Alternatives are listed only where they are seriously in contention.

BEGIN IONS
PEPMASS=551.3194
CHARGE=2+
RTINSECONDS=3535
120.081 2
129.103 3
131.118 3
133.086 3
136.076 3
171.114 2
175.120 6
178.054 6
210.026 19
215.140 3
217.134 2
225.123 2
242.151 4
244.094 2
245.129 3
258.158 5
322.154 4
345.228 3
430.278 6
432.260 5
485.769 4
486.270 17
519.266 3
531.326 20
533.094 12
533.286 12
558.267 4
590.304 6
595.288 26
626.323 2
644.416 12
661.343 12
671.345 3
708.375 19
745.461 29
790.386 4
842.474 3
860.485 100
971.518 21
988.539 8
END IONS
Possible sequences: {"LQDTLTGVVR": "almost certain, 99%"}
PTMs: none
Elemental formula: C47H84N14O16
Calculated monoisotopic mass: 1100.6190 Da
Precursor error: +4.8 ppm
Explained intensity: 59%
Bonds covered: 7 of 9
Source protein: Band 7 domain-containing protein (CHLRE_02g095080v5, A0A2K3E1N9)
Location: 219-228
Taxon: Chlamydomonas reinhardtii
Labelled peaks:
| m/z | ion |
|---|---|
| 175.120 | y1 |
| 430.278 | y4 |
| 531.326 | y5 |
| 644.416 | y6 |
| 745.461 | y7 |
| 860.485 | y8 |
| 988.539 | y9 |
| 242.151 | b2 |
| 842.474 | y8-H2O |
| 971.518 | y9-NH3 |
| 485.769 | y9-H2O²⁺ |
| 486.270 | y9-NH3²⁺ |
| 225.123 | b2-NH3 |
| 215.140 | int TL |
| 244.094 | int QD |

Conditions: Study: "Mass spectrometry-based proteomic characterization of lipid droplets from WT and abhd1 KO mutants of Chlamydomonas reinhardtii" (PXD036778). Species of origin: Chlamydomonas reinhardtii. Lipid droplets isolated by sucrose gradient flotation from French-press lysed N-starved cells, detergent and salt washed, trypsin digested, nanoLC-MS/MS on Q Exactive HF, label-free. The sample: material: isolated lipid droplets; treatment: nitrogen starvation; genotype: wild type. The proteins had been digested by trypsin. Instrument for these spectra: Q Exactive HF.